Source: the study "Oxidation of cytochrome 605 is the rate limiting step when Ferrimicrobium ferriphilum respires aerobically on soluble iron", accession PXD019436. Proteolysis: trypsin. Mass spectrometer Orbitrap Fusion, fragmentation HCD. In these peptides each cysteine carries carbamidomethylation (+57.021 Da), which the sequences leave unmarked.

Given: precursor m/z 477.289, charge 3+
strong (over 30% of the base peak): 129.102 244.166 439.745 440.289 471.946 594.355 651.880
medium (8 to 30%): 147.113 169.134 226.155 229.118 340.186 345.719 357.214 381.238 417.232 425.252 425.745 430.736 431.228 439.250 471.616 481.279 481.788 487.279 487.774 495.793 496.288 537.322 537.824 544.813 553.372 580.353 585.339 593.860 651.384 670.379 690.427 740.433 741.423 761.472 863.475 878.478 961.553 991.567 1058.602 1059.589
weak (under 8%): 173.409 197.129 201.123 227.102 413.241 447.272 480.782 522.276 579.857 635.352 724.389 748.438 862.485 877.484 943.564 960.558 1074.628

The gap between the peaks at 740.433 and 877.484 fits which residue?
Here the gap is 137.051, a match for histidine (H) with its residue mass of 137.059.

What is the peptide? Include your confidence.
KDLLAQAHLPVPK (very strong, 99%)

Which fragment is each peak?
129.102: y_1-H2O, 147.113: y_1, 169.134: internal-PV-CO, 197.129: internal-PV, 201.123: internal-DL-CO, 226.155: y_2-H2O, 227.102: b_2-NH3, 229.118: internal-DL, 244.166: y_2, 340.186: b_3-NH3, 345.719: y_6(2+), 357.214: b_3, 381.238: y_7(2+), 413.241: internal-DLLA, 430.736: b_8-NH3(2+), 439.250: b_8(2+), 440.289: y_4, 447.272: internal-HLPV, 471.616: p-NH3(3+), 480.782: y_9(2+), 487.279: b_9-NH3(2+), 495.793: b_9(2+), 537.322: y_10(2+), 553.372: y_5, 585.339: b_11-NH3(2+), 593.860: b_11(2+), 651.384: y_12(2+), 690.427: y_6, 740.433: b_7, 761.472: y_7, 877.484: b_8, 960.558: y_9